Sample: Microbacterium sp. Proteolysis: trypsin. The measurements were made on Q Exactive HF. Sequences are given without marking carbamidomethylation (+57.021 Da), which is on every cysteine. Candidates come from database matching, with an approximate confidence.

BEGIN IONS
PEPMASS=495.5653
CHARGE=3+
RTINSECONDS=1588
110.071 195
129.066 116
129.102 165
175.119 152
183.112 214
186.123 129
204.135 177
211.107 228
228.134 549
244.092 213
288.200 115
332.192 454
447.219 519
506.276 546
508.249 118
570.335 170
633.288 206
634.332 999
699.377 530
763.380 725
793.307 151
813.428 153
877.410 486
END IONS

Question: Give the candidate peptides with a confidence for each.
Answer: AGEIHAICGEN[Deamidated]GAGK
Confidence: 99%

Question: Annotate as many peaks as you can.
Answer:
immonium H: 110.071
b2+: 129.066
y1-H2O+: 129.102
y2-H2O+: 186.123
y2+: 204.135
int(N[Deamidated]GA): 244.092
y4+: 332.192
y5+: 447.219
b5+: 508.249
y7+: 633.288
y8+: 793.307